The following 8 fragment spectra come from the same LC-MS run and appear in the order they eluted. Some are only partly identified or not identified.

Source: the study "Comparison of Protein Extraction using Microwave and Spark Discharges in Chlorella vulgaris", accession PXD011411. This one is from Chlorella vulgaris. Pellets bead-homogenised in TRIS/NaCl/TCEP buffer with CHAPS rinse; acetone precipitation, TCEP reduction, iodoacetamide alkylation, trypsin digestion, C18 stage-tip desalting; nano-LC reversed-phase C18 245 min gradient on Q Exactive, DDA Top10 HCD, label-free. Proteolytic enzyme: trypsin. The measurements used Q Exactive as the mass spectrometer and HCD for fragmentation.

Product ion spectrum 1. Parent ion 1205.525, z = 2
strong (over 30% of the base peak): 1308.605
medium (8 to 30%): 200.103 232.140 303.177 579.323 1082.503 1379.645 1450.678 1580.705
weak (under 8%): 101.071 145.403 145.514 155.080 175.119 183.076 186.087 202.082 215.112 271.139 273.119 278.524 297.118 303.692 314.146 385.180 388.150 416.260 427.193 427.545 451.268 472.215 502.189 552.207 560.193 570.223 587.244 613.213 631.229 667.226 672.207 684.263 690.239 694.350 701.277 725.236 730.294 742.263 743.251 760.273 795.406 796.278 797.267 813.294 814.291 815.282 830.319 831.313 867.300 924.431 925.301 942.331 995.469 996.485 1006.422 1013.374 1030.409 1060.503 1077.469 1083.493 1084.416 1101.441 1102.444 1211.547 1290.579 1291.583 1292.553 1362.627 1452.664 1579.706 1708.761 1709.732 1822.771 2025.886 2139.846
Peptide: AQANSDNEEAAPESAETDYLAGR with an M+1 precursor
Assignment confidence: secure
Modifications: none
Bond coverage: 21 of 22
Source protein: Limiting CO2-inducible protein B/C beta carbonyic anhydrase domain-containing protein (D9Q98_008914, A0A9D4TGW2)
Species: Chlorella vulgaris
Stretches of unproven order: A1-Q2
Identified fragments: [(101.071, "Imm-Q"), (175.119, "y(1)"), (183.076, "b(2)-NH3"), (186.087, "int(AN)"), (200.103, "b(2)"), (202.082, "int(NS)"), (215.112, "y(2)-NH3"), (232.140, "y(2)"), (271.139, "b(3)"), (273.119, "int(ANS)"), (303.177, "y(3)"), (314.146, "int(QAN)"), (385.180, "b(4)"), (416.260, "y(4)"), (472.215, "b(5)"), (570.223, "b(6)-NH3"), (579.323, "y(5)"), (587.244, "b(6)"), (684.263, "b(7)-NH3"), (694.350, "y(6)"), (701.277, "b(7)"), (795.406, "y(7)"), (813.294, "b(8)-NH3"), (814.291, "b(8)-NH3 M+1"), (830.319, "b(8)"), (924.431, "y(8)"), (942.331, "b(9)-NH3"), (995.469, "y(9)"), (1013.374, "b(10)-NH3"), (1030.409, "b(10)"), (1082.503, "y(10)"), (1084.416, "b(11)-NH3"), (1101.441, "b(11)"), (1102.444, "b(11) M+1"), (1211.547, "y(11)"), (1290.579, "y(12)-H2O"), (1291.583, "y(12)-NH3"), (1308.605, "y(12)"), (1362.627, "y(13)-NH3"), (1379.645, "y(13)"), (1450.678, "y(14)"), (1579.706, "y(15)"), (1580.705, "y(15) M+1"), (1708.761, "y(16)")]

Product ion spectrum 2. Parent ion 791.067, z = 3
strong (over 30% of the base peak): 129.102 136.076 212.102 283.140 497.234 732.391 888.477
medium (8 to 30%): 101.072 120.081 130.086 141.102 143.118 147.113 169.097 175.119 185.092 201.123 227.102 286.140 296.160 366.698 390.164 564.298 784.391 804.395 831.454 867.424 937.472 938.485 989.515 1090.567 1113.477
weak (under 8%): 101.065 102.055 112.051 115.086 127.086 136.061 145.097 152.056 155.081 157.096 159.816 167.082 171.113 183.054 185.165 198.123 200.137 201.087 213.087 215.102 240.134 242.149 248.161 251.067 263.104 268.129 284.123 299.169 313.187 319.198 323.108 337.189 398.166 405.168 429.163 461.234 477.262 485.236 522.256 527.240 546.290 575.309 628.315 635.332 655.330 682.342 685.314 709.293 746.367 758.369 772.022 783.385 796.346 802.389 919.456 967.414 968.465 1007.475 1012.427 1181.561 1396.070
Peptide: VDPNAPPTPEYVTTGVPASGTATK with an M+1 precursor
Assignment confidence: secure
Modifications: none
Bond coverage: 14 of 23
Source protein: Uncharacterized protein (D9Q98_001401, A0A9D4U1B4)
Species: Chlorella vulgaris
Stretches of unproven order: V1-D2, P3-A5, P6-Y11, G20-T21
Identified fragments: [(102.055, "Imm-E"), (129.102, "y(1)-H2O"), (130.086, "y(1)-NH3"), (136.076, "Imm-Y"), (147.113, "y(1)"), (215.102, "b(2)"), (248.161, "y(2)"), (283.140, "int(PNA)"), (296.160, "int(PPT)"), (319.198, "y(3)"), (366.698, "y(8)(2+)"), (390.164, "int(PEY)"), (398.166, "int(DPNA)"), (477.262, "y(5)"), (485.236, "int(PASGTA)"), (497.234, "b(5)"), (522.256, "int(PPTPE)"), (546.290, "y(6)-H2O"), (564.298, "y(6)"), (635.332, "y(7)"), (685.314, "int(PPTPEY)"), (732.391, "y(8)"), (831.454, "y(9)"), (888.477, "y(10)"), (937.472, "y(19)(2+)"), (989.515, "y(11)"), (1090.567, "y(12)"), (1181.561, "b(11)")]

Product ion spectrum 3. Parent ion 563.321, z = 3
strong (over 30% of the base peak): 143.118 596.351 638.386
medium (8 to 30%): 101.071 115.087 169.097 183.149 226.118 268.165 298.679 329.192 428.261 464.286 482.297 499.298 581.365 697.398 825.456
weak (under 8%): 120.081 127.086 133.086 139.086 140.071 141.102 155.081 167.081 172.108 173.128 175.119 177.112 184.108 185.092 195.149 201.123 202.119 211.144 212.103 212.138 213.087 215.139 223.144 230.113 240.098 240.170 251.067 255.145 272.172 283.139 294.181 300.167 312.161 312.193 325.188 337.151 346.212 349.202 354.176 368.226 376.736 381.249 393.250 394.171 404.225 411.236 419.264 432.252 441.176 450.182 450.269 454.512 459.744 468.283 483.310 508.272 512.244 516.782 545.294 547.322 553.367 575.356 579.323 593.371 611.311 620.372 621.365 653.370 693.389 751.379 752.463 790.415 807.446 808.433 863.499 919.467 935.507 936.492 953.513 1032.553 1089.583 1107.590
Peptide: (+57.02)-LPITVGPQQTPAVGPR
Assignment confidence: favoured
Identified fragments: [(101.071, "Imm-Q"), (127.086, "int(GP-CO)"), (141.102, "int(PA-CO)"), (143.118, "a(1)"), (155.081, "int(GP)"), (169.097, "int(PA)"), (173.128, "int(TV-CO)"), (175.119, "y(1)"), (183.149, "int(PI-CO)"), (201.123, "int(TV)"), (202.119, "int(QT-CO)"), (211.144, "int(PI)"), (212.103, "int(QT-H2O)"), (215.139, "int(IT)"), (226.118, "int(PQ)"), (230.113, "int(QT)"), (240.170, "a(2)"), (255.145, "y(2)-NH3"), (268.165, "b(2)"), (272.172, "y(2)"), (283.139, "int(GPQ)"), (294.181, "int(PIT-H2O)"), (298.679, "y(6)(2+)"), (312.193, "int(PIT)"), (325.188, "int(PAVG)"), (329.192, "y(3)"), (349.202, "y(7)(2+)"), (354.176, "int(PQQ)"), (381.249, "b(3)"), (404.225, "y(8)-H2O(2+)"), (411.236, "y(4)-NH3"), (428.261, "y(4)"), (464.286, "b(4)-H2O"), (468.283, "int(PITVG)"), (482.297, "b(4)"), (499.298, "y(5)"), (516.782, "y(10)-H2O(2+)"), (545.294, "y(11)-H2O(2+)"), (553.367, "a(5)"), (579.323, "y(6)-NH3"), (581.365, "b(5)"), (596.351, "y(6)"), (620.372, "b(6)-H2O"), (638.386, "b(6)"), (697.398, "y(7)"), (807.446, "y(8)-H2O"), (808.433, "y(8)-NH3"), (825.456, "y(8)"), (863.499, "b(8)"), (935.507, "y(9)-H2O"), (936.492, "y(9)-NH3"), (953.513, "y(9)"), (1032.553, "y(10)-H2O"), (1089.583, "y(11)-H2O"), (1107.590, "y(11)")]

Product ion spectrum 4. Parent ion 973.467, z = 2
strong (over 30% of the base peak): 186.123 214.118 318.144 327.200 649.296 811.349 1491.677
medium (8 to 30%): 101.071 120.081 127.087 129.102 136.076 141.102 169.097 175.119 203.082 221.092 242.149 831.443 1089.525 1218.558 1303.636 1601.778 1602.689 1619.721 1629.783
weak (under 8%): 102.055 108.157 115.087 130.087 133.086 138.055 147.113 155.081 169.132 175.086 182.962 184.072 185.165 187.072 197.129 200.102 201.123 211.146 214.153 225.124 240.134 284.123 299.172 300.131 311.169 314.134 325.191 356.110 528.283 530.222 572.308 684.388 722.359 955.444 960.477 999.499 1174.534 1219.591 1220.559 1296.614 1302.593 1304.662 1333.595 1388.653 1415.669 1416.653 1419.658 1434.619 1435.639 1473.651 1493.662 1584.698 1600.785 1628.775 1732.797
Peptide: NVLQGTDEEEFRPIPW(+15.99)
Assignment confidence: probable
Modifications: oxidation on W16
Bond coverage: 13 of 15
Source protein: Chlorophyll a-b binding protein, chloroplastic (D9Q98_008432, A0A9D4TGL7)
Species: Chlorella vulgaris
Stretches of unproven order: N1-V2, P13-I14
Identified fragments: [(101.071, "Imm-Q"), (102.055, "Imm-E"), (120.081, "Imm-F"), (186.123, "a(2)"), (203.082, "y(1)-H2O"), (214.118, "b(2)"), (214.153, "int(LQ-CO)"), (221.092, "y(1)"), (242.149, "int(LQ)"), (300.131, "y(2)-H2O"), (318.144, "y(2)"), (327.200, "b(3)"), (528.283, "y(4)"), (684.388, "y(5)"), (831.443, "y(6)"), (960.477, "y(7)"), (1089.525, "y(8)"), (1218.558, "y(9)"), (1333.595, "y(10)"), (1416.653, "y(11)-H2O"), (1434.619, "y(11)"), (1473.651, "y(12)-H2O"), (1491.677, "y(12)"), (1600.785, "a(14)"), (1602.689, "y(13)-NH3"), (1619.721, "y(13)"), (1628.775, "b(14)"), (1732.797, "y(14)")]

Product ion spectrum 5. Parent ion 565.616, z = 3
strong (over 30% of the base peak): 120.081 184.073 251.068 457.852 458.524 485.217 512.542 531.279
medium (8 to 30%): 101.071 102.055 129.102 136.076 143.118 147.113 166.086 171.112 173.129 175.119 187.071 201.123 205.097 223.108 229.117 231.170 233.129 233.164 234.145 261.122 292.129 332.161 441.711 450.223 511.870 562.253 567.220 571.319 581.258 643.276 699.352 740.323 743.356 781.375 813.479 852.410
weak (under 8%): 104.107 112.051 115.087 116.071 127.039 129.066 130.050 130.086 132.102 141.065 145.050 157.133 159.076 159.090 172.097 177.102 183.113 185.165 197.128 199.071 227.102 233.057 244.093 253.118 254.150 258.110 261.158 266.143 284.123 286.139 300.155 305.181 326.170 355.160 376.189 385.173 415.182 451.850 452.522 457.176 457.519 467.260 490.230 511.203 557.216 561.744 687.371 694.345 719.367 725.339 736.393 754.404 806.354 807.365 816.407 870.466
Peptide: VEGELSQVASLMSESK with an M+1 precursor
Assignment confidence: probable
Modifications: none
Bond coverage: 11 of 15
Source protein: ATP synthase subunit O, mitochondrial (D9Q98_000578, A0A9D4TYM1)
Species: Chlorella vulgaris
Stretches of unproven order: V1-E2, L5-Q7, S13-E14
Identified fragments: [(101.071, "Imm-Q"), (102.055, "Imm-E"), (129.102, "y(1)-H2O"), (130.086, "y(1)-NH3"), (147.113, "y(1)"), (201.123, "a(2)"), (229.117, "b(2)"), (234.145, "y(2)"), (286.139, "b(3)"), (415.182, "b(4)"), (450.223, "y(4)"), (581.258, "y(5)"), (694.345, "y(6)"), (725.339, "b(7)-H2O"), (743.356, "b(7)"), (781.375, "y(7)"), (852.410, "y(8)")]

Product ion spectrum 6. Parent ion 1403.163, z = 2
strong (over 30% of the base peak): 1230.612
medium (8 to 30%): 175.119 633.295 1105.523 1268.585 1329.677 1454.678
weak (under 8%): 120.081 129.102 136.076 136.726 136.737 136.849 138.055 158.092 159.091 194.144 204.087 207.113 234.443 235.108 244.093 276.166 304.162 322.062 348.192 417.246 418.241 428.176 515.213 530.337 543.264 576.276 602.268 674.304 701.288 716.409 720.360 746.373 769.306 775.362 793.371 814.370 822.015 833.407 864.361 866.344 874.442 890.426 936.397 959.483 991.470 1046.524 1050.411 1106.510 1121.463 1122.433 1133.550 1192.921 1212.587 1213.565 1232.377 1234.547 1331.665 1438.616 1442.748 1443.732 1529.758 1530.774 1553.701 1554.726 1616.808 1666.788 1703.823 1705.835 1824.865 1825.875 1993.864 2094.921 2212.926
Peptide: SFLSSSTTC(+57.02)ESSSLVPSSGGEWILER with an M+2 precursor
Assignment confidence: secure
Modifications: carbamidomethylation on C9
Bond coverage: 10 of 25
Source protein: Fibronectin type-III domain-containing protein (D9Q98_006320, A0A9D4TK77)
Species: Chlorella vulgaris
Stretches of unproven order: S1-F2, S4-L14, S18-E21, W22-I23
Identified fragments: [(120.081, "Imm-F"), (158.092, "y(1)-NH3"), (159.091, "Imm-W"), (175.119, "y(1)"), (207.113, "a(2)"), (235.108, "b(2)"), (244.093, "int(GGE)"), (304.162, "y(2)"), (348.192, "b(3)"), (417.246, "y(3)"), (515.213, "int(PSSGGE)"), (716.409, "y(5)"), (793.371, "b(8)-H2O"), (1046.524, "y(9)"), (1133.550, "y(10)"), (1230.612, "y(11)"), (1329.677, "y(12)")]

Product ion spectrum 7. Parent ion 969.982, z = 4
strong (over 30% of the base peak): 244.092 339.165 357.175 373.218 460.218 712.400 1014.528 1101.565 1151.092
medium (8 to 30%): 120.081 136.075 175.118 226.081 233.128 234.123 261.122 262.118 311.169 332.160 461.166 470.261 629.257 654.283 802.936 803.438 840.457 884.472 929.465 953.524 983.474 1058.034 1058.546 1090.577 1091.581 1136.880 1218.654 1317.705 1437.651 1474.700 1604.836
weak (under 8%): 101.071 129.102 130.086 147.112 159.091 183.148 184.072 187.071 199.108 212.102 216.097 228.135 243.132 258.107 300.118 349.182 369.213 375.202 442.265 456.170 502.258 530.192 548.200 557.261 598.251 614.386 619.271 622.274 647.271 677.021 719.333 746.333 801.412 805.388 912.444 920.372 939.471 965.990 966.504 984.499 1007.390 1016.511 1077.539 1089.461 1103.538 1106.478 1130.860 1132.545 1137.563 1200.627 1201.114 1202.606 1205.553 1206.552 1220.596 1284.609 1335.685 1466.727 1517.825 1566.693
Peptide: ENLLPYAQPTM(+15.99)DSVVSSPYYSSLVQHLQPIEPTR with an M+1 precursor
Assignment confidence: probable
Modifications: oxidation on M11
Bond coverage: 22 of 33
Source protein: Uncharacterized protein (D9Q98_001600, A0A9D4TUM8)
Species: Chlorella vulgaris
Stretches of unproven order: E1-N2, P5-A7, P9-S13, S22-L23, Q25-H26, P29-I30, P32-T33
Identified fragments: [(101.071, "Imm-Q"), (136.075, "Imm-Y"), (175.118, "y(1)"), (199.108, "int(PT)"), (216.097, "a(2)"), (226.081, "b(2)-H2O"), (228.135, "int(NL)"), (233.128, "int(PY-CO)"), (243.132, "int(IE)"), (244.092, "b(2)"), (261.122, "int(PY)"), (332.160, "int(PYA)"), (339.165, "b(3)-H2O"), (357.175, "b(3)"), (373.218, "y(3)"), (442.265, "a(4)"), (460.218, "int(PYAQ)"), (461.166, "int(PTM(+15.99)D)"), (470.261, "b(4)"), (502.258, "y(4)"), (548.200, "int(PTM(+15.99)DS)"), (598.251, "int(PYYSS)"), (647.271, "int(PTM(+15.99)DSV)"), (712.400, "y(6)"), (801.412, "b(7)"), (802.936, "y(14)(2+)"), (803.438, "y(14)(2+) M+1"), (840.457, "y(7)"), (884.472, "y(15)(2+)"), (912.444, "b(8)-NH3"), (929.465, "b(8)"), (953.524, "y(8)"), (965.990, "y(16)(2+)"), (1014.528, "y(17)(2+)"), (1058.034, "y(18)(2+)"), (1101.565, "y(19)(2+)"), (1151.092, "y(20)(2+)"), (1200.627, "y(21)(2+)"), (1218.654, "y(10)"), (1317.705, "y(11)"), (1517.825, "y(13)")]

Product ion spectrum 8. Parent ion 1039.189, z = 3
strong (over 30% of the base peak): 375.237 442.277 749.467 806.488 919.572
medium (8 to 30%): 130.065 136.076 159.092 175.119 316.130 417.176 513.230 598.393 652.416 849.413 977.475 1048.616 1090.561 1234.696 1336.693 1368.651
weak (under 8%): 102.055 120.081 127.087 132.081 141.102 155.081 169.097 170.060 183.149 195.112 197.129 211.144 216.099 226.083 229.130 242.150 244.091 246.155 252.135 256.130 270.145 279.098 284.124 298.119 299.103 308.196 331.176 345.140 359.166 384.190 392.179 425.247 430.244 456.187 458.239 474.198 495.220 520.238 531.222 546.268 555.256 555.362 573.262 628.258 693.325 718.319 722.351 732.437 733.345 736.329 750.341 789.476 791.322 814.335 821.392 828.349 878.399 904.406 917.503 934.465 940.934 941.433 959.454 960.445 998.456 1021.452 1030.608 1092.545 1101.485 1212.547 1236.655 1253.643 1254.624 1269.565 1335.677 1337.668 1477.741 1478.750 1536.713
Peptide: VGPGFDYLQIYDPATNEWELGPPLPVAR with an M+1 precursor
Assignment confidence: favoured
Other contenders: VGPGFDYLQIYDPATN(+0.98)EWELGPPLPVAR (outside chance)
Deamidation and a 13C precursor both add about 1 Da.
Source protein: Galactose oxidase (D9Q98_006265, A0A9D4TX69)
Species: Chlorella vulgaris
Identified fragments, taking the likeliest candidate: [(102.055, "Imm-E"), (120.081, "Imm-F"), (127.087, "int(GP-CO)"), (136.076, "Imm-Y"), (141.102, "int(PA-CO)"), (155.081, "int(GP)"), (159.092, "Imm-W"), (169.097, "int(PA)"), (175.119, "y(1)"), (183.149, "int(PL-CO)"), (195.112, "int(PP)"), (197.129, "int(PV)"), (211.144, "int(PL)"), (216.099, "int(TN)"), (226.083, "int(NE-H2O)"), (229.130, "y(2)-NH3"), (242.150, "int(LQ)"), (244.091, "int(NE)"), (246.155, "y(2)"), (252.135, "int(GPP)"), (270.145, "int(PAT)"), (279.098, "int(DY)"), (284.124, "int(DPA)"), (298.119, "int(EW-H2O)"), (308.196, "int(PPL)"), (316.130, "int(EW)"), (345.140, "int(TNE)"), (375.237, "y(7)(2+)"), (384.190, "int(PATN)"), (392.179, "int(DYL)"), (417.176, "int(PGFD)"), (425.247, "y(4)-NH3"), (430.244, "a(5)"), (442.277, "y(4)"), (458.239, "b(5)"), (513.230, "int(PATNE)"), (520.238, "int(DYLQ)"), (531.222, "int(TNEW)"), (555.256, "b(6)-H2O"), (555.362, "y(5)"), (573.262, "b(6)"), (652.416, "y(6)"), (693.325, "int(PGFDYL)"), (718.319, "b(7)-H2O"), (732.437, "y(7)-NH3"), (736.329, "b(7)"), (749.467, "y(7)"), (806.488, "y(8)"), (849.413, "b(8)"), (919.572, "y(9)"), (959.454, "b(9)-H2O"), (960.445, "b(9)-NH3"), (977.475, "b(9)"), (1030.608, "y(10)-H2O"), (1048.616, "y(10)"), (1090.561, "b(10)"), (1234.696, "y(11)"), (1368.651, "b(12)")]